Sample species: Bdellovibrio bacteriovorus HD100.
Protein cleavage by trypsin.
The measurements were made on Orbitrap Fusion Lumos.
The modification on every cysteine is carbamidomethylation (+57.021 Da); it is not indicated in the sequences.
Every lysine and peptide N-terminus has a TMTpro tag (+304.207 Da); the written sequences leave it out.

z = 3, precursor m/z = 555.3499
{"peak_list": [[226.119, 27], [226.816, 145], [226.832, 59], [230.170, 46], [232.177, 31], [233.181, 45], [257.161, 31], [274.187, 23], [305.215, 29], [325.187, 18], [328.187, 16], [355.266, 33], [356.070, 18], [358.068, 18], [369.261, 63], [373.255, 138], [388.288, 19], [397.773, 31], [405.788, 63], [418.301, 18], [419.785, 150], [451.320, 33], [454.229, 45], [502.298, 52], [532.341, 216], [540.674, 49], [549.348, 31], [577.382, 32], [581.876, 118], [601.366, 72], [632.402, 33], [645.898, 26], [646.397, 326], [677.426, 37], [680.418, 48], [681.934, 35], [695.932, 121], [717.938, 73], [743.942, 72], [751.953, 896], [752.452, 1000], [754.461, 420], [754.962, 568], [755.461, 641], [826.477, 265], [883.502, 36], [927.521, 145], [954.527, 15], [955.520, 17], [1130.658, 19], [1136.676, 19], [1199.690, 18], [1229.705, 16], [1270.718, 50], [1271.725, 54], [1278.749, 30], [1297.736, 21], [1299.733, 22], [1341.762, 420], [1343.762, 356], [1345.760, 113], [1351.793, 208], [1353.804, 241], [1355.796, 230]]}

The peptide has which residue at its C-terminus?
The residue is arginine (R).

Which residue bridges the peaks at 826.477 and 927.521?
Peak-to-peak difference 101.044; matches threonine (T), residue mass 101.048.

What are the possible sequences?
KTPQVEVVR (prob. 99%)

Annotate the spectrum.
274.187  y2
373.255  y3
502.298  y4
601.366  y5
826.477  y7
927.521  y8
369.261  b1 2+
419.785  b2 2+
532.341  b4 2+
581.876  b5 2+
646.397  b6 2+
695.932  b7 2+
257.161  y2-NH3
549.348  prec-H2O 3+
325.187  int PQV
328.187  int VEV
454.229  int PQVE
305.215  intact tag

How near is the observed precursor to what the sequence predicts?
The theoretical m/z is 555.3499, which gives an error of +0.1 ppm.

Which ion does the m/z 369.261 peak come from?
The annotation at m/z 369.261 is b1 2+, which stands for the first residue (K), charge 2+.